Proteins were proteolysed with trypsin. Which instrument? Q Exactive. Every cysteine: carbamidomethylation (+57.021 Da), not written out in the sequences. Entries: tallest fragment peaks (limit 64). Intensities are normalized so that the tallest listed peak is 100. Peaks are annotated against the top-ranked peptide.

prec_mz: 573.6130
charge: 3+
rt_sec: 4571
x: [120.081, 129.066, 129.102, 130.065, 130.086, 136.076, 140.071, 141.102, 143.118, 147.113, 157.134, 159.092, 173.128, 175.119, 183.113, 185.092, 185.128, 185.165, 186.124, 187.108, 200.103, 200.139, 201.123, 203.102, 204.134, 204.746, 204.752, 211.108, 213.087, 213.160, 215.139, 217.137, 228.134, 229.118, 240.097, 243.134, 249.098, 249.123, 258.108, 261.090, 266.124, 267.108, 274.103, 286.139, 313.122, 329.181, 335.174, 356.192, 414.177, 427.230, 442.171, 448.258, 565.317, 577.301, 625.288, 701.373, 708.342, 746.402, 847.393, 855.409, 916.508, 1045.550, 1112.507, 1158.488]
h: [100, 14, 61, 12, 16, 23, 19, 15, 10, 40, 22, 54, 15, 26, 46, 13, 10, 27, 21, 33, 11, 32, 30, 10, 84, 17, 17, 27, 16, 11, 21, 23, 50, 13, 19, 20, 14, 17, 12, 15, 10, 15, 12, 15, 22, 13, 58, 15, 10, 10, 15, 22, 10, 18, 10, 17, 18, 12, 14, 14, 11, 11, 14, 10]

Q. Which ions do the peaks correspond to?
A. 120.081 is Imm-F, 204.134 is y2, 129.102 is y1-H2O, 335.174 is y3, 228.134 is b2, 147.113 is y1, 187.108 is y2-NH3, 200.139 is a2, 211.108 is b2-NH3, 448.258 is y4, 186.124 is y2-H2O, 577.301 is y5, 708.342 is y6, 130.086 is y1-NH3, 855.409 is y7, 1112.507 is y9, 847.393 is b7-NH3, 625.288 is y10++

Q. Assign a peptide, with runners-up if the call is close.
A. LNLEHQEFMEIMGK - very strong